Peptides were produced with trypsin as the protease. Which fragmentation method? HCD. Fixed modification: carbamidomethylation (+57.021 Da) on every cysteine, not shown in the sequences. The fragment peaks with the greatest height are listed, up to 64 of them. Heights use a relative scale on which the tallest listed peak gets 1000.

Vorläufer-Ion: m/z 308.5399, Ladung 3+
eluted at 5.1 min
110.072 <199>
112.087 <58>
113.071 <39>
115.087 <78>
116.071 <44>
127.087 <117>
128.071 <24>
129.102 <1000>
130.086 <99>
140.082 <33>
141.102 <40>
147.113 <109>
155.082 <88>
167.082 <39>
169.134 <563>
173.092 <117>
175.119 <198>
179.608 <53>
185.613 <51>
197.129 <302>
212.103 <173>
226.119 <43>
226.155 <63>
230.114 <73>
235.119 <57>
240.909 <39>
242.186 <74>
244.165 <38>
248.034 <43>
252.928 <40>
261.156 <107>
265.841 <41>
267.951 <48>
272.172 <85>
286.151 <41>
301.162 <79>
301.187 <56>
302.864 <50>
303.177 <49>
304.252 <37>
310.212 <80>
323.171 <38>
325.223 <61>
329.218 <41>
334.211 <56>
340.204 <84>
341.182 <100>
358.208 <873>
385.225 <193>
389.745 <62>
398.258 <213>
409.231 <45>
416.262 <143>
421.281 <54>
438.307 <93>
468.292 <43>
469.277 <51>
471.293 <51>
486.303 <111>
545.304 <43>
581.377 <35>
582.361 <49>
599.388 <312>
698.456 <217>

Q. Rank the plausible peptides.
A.
  KPVLKPNK, confident

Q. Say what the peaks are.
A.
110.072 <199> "unknown"
112.087 <58> "unknown"
113.071 <39> "unknown"
115.087 <78> "unknown"
116.071 <44> "unknown"
127.087 <117> "unknown"
128.071 <24> "unknown"
129.102 <1000> "y1-H2O"
130.086 <99> "y1-NH3"
140.082 <33> "unknown"
141.102 <40> "unknown"
147.113 <109> "y1"
155.082 <88> "unknown"
167.082 <39> "unknown"
169.134 <563> "unknown"
173.092 <117> "unknown"
175.119 <198> "unknown"
179.608 <53> "y3++"
185.613 <51> "unknown"
197.129 <302> "unknown"
212.103 <173> "unknown"
226.119 <43> "unknown"
226.155 <63> "b2"
230.114 <73> "unknown"
235.119 <57> "unknown"
240.909 <39> "unknown"
242.186 <74> "unknown"
244.165 <38> "unknown"
248.034 <43> "unknown"
252.928 <40> "unknown"
261.156 <107> "y2"
265.841 <41> "y7+++"
267.951 <48> "unknown"
272.172 <85> "unknown"
286.151 <41> "unknown"
301.162 <79> "unknown"
301.187 <56> "unknown"
302.864 <50> "precursor-NH3+++"
303.177 <49> "unknown"
304.252 <37> "unknown"
310.212 <80> "internal PVL"
323.171 <38> "unknown"
325.223 <61> "b3"
329.218 <41> "unknown"
334.211 <56> "unknown"
340.204 <84> "unknown"
341.182 <100> "y3-NH3"
358.208 <873> "y3"
385.225 <193> "unknown"
389.745 <62> "y7-NH3++"
398.258 <213> "y7++"
409.231 <45> "unknown"
416.262 <143> "unknown"
421.281 <54> "b4-NH3"
438.307 <93> "b4"
468.292 <43> "y4-H2O"
469.277 <51> "y4-NH3"
471.293 <51> "unknown"
486.303 <111> "y4"
545.304 <43> "unknown"
581.377 <35> "unknown"
582.361 <49> "y5-NH3"
599.388 <312> "y5"
698.456 <217> "y6"